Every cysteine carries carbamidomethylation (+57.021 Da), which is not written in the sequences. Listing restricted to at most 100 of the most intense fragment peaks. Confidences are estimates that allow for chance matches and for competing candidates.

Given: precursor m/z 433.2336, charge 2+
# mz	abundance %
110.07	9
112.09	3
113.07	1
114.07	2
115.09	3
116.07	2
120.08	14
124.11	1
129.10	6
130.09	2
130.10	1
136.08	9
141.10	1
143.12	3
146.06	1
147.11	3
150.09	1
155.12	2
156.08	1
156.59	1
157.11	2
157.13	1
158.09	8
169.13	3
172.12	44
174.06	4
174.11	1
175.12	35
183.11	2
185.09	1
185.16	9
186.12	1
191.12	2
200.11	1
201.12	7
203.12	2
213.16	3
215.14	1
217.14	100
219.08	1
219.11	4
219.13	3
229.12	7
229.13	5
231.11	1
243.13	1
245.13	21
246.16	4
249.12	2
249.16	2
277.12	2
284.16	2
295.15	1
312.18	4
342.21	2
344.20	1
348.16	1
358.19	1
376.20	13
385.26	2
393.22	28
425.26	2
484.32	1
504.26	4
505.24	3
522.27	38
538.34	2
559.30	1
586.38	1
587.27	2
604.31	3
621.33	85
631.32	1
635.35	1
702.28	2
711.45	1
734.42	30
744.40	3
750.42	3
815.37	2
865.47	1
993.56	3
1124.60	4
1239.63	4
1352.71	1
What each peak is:
imm(R-NH3): 112.09
imm(F): 120.08
y1-H2O: 157.11
y1-NH3: 158.09
y1: 175.12
int. LV-CO: 185.16
int. FA-CO: 191.12
int. VE-CO: 201.12
int. LV: 213.16
a2: 217.14
int. FA: 219.11
int. VE: 229.12
y2-NH3: 229.13
b2: 245.13
y2: 246.16
int. EF-CO: 249.12
int. EF: 277.12
b3: 344.20
int. EFA: 348.16
y3-NH3: 376.20
y3: 393.22
y4-H2O: 504.26
y4-NH3: 505.24
y4: 522.27
y5-NH3: 604.31
y5: 621.33
y6: 734.42
ID: MLVEFAR (99%)
Molecular formula: C39H64N10O10S
Theoretical neutral mass: 864.4528 Da
Mass error: -0.1 ppm
Backbone bonds with an ion: 6 of 6
Measured neutral mass: 864.453 Da

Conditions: The study covers Spodoptera frugiperda and Trichoplusia ni. Conditions of this sample: strain: Sf21; material: cells; extract: tryptic peptides, high pH reversed-phase prefractionated; method: MaxQuant Andromeda peak list, HCD FTMS. The protein sample was treated with trypsin for digestion. Fragments with a clear isotope pattern were recalculated as singly charged ions.